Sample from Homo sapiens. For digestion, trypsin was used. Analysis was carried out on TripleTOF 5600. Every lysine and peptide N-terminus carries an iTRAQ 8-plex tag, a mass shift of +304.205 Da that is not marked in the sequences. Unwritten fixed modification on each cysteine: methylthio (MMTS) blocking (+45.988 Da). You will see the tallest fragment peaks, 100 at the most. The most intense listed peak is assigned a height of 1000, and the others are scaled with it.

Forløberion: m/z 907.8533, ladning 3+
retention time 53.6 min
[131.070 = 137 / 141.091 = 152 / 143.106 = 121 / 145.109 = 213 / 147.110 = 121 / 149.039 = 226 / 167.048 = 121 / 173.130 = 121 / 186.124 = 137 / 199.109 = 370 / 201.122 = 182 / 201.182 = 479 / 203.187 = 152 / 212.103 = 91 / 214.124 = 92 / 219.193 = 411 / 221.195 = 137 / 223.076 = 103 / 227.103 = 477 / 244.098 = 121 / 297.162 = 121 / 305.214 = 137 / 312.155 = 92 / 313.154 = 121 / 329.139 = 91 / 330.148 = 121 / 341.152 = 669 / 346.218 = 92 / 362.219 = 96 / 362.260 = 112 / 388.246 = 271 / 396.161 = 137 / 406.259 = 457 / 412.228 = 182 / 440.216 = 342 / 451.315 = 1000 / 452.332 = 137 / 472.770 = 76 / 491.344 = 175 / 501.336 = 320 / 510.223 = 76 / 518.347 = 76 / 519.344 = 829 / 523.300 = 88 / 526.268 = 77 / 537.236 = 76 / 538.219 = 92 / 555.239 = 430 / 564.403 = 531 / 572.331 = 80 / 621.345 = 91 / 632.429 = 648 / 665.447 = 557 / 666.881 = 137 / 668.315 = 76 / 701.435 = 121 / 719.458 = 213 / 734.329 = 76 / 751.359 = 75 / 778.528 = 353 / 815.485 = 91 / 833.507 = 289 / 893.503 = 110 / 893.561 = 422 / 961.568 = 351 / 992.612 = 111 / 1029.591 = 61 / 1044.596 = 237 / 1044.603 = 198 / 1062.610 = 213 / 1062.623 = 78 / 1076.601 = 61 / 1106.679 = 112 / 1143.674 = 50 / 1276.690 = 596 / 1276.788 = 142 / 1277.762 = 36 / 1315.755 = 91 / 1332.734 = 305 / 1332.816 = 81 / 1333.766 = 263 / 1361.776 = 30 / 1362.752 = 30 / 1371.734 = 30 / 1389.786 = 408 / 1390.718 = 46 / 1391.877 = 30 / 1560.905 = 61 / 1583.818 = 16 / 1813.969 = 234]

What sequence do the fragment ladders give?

For the precursor at m/z 907.8533 in charge state 3+, the neutral mass is 2720.538 Da.

The y-ion series, read from the C-terminus, with a start of 19.018 (water plus a proton):
y1 451.315: +432.297 = K(+304.21)
y2 564.403: +113.088 = L/I
y3 665.447: +101.044 = T
y4 778.528: +113.081 = L/I
y5 893.561: +115.033 = D
y6 992.612: +99.051 = V
What is left from the last y ion to MH+: 1728.93 = residues not identified by this step

The b series is read from the N-terminus and starts from a proton (1.007):
b1 406.259: +405.252 = T with the terminal +304.21
b2 519.344: +113.085 = L/I
b3 632.429: +113.085 = L/I
b4 719.458: +87.029 = S
b5 833.507: +114.049 = N
b6 961.568: +128.061 = Q
b7 1062.610: +101.042 = T
b9 1276.690: +214.080 = a mass that would fit D + V
b10 1389.786: +113.096 = L/I

Joining the ladders at b 1389.786 and y 992.612: 340.15 = residues not identified by this step

Reading, N- to C-terminus: TLLSNQT[214.080 Da]L[340.15 Da]VDLTLK (unresolved stretches are given as masses). L = Leu or Ile.

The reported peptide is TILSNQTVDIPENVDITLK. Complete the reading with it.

VD accounts for the 214.080 gap (calc. 214.095).
PEN accounts for the 340.15 gap (calc. 340.138).
The whole peptide comes to 2720.542 Da, against 2720.538 measured.

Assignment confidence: 0.99
Ions assigned: 199.11 internal-PE-CO | 201.12 internal-LS | 227.10 internal-PE | 305.21 whole tag | 406.26 b1 | 440.22 internal-PENV | 451.32 y1 | 491.34 a2 | 501.34 b2-H2O | 519.34 b2 | 555.24 internal-PENVD | 564.40 y2 | 632.43 b3 | 665.45 y3 | 666.88 y9^2+ | 719.46 b4 | 778.53 y4 | 815.49 b5-H2O | 833.51 b5 | 893.56 y5 | 961.57 b6 | 992.61 y6 | 1044.60 b7-H2O | 1062.61 b7 | 1106.68 y7 | 1143.67 b8-H2O | 1276.69 b9 | 1315.76 y9-NH3 | 1389.79 b10 | 1560.91 y11